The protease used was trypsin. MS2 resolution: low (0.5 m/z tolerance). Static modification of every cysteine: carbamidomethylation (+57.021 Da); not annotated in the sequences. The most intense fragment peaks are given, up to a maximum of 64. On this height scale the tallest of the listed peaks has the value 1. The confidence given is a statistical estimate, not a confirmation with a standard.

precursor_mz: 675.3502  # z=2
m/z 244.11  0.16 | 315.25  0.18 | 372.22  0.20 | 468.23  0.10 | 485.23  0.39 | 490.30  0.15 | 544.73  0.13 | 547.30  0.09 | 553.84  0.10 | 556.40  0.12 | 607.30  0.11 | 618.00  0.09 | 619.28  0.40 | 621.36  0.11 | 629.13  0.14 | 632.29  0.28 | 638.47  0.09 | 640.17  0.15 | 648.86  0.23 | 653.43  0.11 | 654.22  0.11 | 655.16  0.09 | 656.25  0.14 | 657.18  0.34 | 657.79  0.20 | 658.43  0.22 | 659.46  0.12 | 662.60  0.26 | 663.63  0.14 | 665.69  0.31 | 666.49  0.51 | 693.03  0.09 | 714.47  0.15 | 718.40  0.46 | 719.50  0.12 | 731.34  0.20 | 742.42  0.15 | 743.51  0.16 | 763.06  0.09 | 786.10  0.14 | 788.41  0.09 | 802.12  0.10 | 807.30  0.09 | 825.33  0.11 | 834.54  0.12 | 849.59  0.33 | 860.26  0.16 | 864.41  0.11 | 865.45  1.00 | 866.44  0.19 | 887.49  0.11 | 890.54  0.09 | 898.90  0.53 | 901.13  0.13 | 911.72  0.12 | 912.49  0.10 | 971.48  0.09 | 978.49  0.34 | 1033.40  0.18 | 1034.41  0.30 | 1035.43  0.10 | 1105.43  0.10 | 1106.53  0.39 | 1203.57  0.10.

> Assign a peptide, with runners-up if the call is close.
{"DQQLFVETLEK": "very strong, 99%"}

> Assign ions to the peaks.
244.11: b2
372.22: b3 or y3-NH3
468.23: b4-NH3
485.23: b4
490.30: y4
553.84: y9++
618.00: y10++
619.28: y5
632.29: b5
666.49: precursor-H2O++
718.40: y6
719.50: y6 M+1
731.34: b6
860.26: b7
865.45: y7
866.44: y7 M+1
978.49: y8
1106.53: y9
1203.57: b10

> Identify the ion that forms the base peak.
For m/z 865.45, the assignment is y7: the last 7 residues (FVETLEK), charge 1+.